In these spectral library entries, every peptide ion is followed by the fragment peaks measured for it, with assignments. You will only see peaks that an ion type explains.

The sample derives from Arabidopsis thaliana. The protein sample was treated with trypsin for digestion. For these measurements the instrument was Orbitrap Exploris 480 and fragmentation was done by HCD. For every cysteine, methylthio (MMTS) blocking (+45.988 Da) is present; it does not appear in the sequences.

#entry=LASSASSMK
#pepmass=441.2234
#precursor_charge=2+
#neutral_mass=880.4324
Peak,mass,I(rel),label
1,147.113,130,y1
2,157.134,744,a2
3,185.129,385,b2
4,278.155,98,y2
5,365.186,111,y3
6,452.219,134,y4
7,523.256,105,y5
8,610.288,189,y6
9,697.320,1000,y7
10,768.358,417,y8
Match confidence: 0.99

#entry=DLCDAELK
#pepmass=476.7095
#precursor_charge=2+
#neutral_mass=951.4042
Peak,mass,I(rel),label
1,129.103,61,y1-18
2,147.113,112,y1
3,201.088,65,int AE
4,201.124,1000,a2
5,229.120,93,b2
6,260.198,182,y2
7,265.032,64,int CD
8,316.116,77,int DAE
9,336.069,59,int CDA
10,371.230,32,y3-18
11,389.242,30,y3
12,460.279,84,y4
13,465.112,101,int CDAE
14,575.305,75,y5
15,724.302,368,y6
Match confidence: 0.99

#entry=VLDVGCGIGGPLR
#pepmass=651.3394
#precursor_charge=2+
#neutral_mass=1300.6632
Peak,mass,I(rel),label
1,129.102,33,int VG-28
2,155.082,26,int GP
3,157.097,24,int VG
4,158.093,43,y1-17
5,175.119,261,y1
6,185.165,576,a2
7,187.108,143,int DV-28
8,201.124,37,int LD-28
9,212.103,23,int GGP
10,213.160,266,b2
11,215.103,56,int DV
12,229.119,50,int LD
13,272.124,32,int DVG
14,306.094,16,int VGC
15,328.187,487,b3
16,368.230,29,y3-17
17,385.208,16,int LDVG
18,385.257,20,y3
19,399.260,56,a4
20,421.121,15,int DVGC
21,425.252,15,y4-17
22,427.255,16,b4
23,442.278,66,y4
24,482.273,34,y5-17
25,499.300,287,y5
26,612.385,62,y6
27,669.405,215,y7
28,690.297,16,b7
29,818.403,224,y8
30,858.397,31,y9-17
31,875.424,1000,y9
32,974.493,322,y10
33,1071.506,16,y11-18
34,1072.501,24,y11-17
35,1089.520,817,y11
36,1202.605,81,y12
Match confidence: 0.99

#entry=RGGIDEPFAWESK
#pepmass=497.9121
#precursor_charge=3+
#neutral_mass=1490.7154
Peak,mass,I(rel),label
1,120.081,152,imm F
2,129.103,137,y1-18
3,130.087,58,y1-17
4,147.113,109,y1
5,159.092,157,imm W
6,216.134,45,y2-18
7,217.083,24,int ES
8,217.134,164,int PF-28
9,230.129,38,int AW-28
10,234.146,323,y2
11,245.078,66,int DE
12,245.129,74,int PF
13,250.136,22,b5^2
14,258.125,114,int AW
15,266.624,17,y4-17^2
16,271.153,67,b3
17,305.652,27,b6-18^2
18,314.657,22,b6^2
19,316.131,51,int WE
20,316.166,82,int PFA
21,345.178,158,y3-18
22,356.241,112,a4
23,363.189,142,y3
24,384.237,196,b4
25,387.167,62,int AWE
26,403.162,17,int WES
27,405.192,23,int FAW
28,432.718,138,y7^2
29,481.253,14,b5-18
30,482.237,70,b5-17
31,502.244,24,int PFAW
32,531.255,16,y4-18
33,532.242,28,y4-17
34,534.237,18,int FAWE
35,549.268,239,y4
36,600.312,252,a6
37,602.300,22,y5-18
38,610.295,76,b6-18
39,620.306,421,y5
40,628.307,1000,b6
41,631.287,51,y11-17^2
42,725.362,15,b7
43,749.361,15,y6-18
44,767.375,316,y6
45,844.430,38,a8
46,864.425,179,y7
47,872.431,39,b8
48,943.467,23,b9
Match confidence: 0.99

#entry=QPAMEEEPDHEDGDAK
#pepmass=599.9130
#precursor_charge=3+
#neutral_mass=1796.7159
Peak,mass,I(rel),label
1,129.103,536,y1-18
2,130.087,450,y1-17
3,147.113,1000,y1
4,200.140,83,y2-18
5,208.108,200,b2-18
6,209.093,284,b2-17
7,218.151,736,y2
8,288.083,180,int DGD
9,386.167,80,y7^2
10,390.200,84,y4
11,483.201,94,y9-18^2
12,492.207,243,y9^2
13,539.228,151,b5-18
14,573.727,84,b10-18^2
15,593.909,183,p-18^3
16,634.269,127,y6
17,668.274,118,b6-18
18,676.768,114,y12-18^2
19,685.770,164,y12^2
20,751.293,120,y13^2
21,771.330,161,y7
22,781.791,506,b14-18^2
23,786.813,84,y14^2
24,797.314,170,b7-18
25,983.405,396,y9
26,1009.396,159,b9-18
Match confidence: 0.99

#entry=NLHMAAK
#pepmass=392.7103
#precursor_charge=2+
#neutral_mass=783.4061
Peak,mass,I(rel),label
1,129.103,546,y1-18
2,130.087,401,y1-17
3,147.113,412,y1
4,175.090,18,int MA-28
5,200.140,1000,a2
6,201.124,30,y2-17
7,203.085,47,int MA
8,211.108,42,b2-17
9,218.150,178,y2
10,223.156,23,int LH-28
11,228.135,68,b2
12,241.112,59,int HM-28
13,251.151,94,int LH
14,269.107,303,int HM
15,274.123,29,int MAA
16,279.147,540,y5^2
17,284.140,119,b5^2
18,289.188,256,y3
19,327.177,12,y6-17^2
20,335.690,164,y6^2
21,340.144,176,int HMA
22,347.183,120,b3-18
23,348.167,61,b3-17
24,365.194,240,b3
25,382.191,45,int LHM
26,384.198,109,p-17^2
27,411.182,202,int HMAA
28,420.228,426,y4
29,453.229,20,int LHMA
30,468.240,19,a4
31,479.208,38,b4-17
32,496.234,109,b4
33,539.277,88,a5
34,550.245,65,b5-17
35,557.288,724,y5
36,567.272,213,b5
37,610.315,27,a6
38,621.281,31,b6-17
39,638.309,62,b6
40,670.371,81,y6
Match confidence: 0.99